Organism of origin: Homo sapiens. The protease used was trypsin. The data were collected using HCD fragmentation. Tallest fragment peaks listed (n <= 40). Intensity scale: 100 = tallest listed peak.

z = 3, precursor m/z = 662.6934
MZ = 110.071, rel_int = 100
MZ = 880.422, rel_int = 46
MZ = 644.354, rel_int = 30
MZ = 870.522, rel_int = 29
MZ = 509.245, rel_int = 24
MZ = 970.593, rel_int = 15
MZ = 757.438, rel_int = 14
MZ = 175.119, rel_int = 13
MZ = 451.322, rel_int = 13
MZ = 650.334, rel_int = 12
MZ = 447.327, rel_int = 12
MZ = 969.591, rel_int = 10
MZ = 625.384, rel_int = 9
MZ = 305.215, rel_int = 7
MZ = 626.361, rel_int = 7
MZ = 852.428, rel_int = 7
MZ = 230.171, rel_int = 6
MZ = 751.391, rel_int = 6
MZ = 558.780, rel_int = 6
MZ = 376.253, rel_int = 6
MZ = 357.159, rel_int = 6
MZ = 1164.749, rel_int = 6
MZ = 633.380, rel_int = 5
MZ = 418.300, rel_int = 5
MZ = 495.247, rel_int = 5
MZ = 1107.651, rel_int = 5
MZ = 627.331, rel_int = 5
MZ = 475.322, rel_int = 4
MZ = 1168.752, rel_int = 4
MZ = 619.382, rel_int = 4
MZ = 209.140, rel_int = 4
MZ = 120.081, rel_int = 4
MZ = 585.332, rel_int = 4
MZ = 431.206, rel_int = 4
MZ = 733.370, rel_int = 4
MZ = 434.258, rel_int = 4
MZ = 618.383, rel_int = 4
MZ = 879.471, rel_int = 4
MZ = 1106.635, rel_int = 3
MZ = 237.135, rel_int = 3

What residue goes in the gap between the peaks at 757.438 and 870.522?
With a residue mass of 113.084, leucine or isoleucine (L/I) matches the gap of 113.084.

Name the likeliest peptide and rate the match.
[TMTpro]-TEDTEHVIIPVC[Carbamidomethyl]LR
Match confidence: 0.99

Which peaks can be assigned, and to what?
immonium H at 110.071; b5 at 880.422; y5 at 644.354; y7 at 870.522; b6++ at 509.245; y6 at 757.438; y1 at 175.119; b3 at 650.334; y8 at 969.591; cleaved tag at 305.215; a5 at 852.428; b7++ at 558.780; internal-PVC[Carbamidomethyl] at 357.159; y5-NH3 at 627.331; internal-HV-CO at 209.140; y3-NH3 at 431.206; b4-H2O at 733.370; internal-HV at 237.135

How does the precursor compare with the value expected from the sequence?
Calculated m/z: 662.6932; error: +0.4 ppm.

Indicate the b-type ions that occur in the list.
b3, b5, b6 and b7.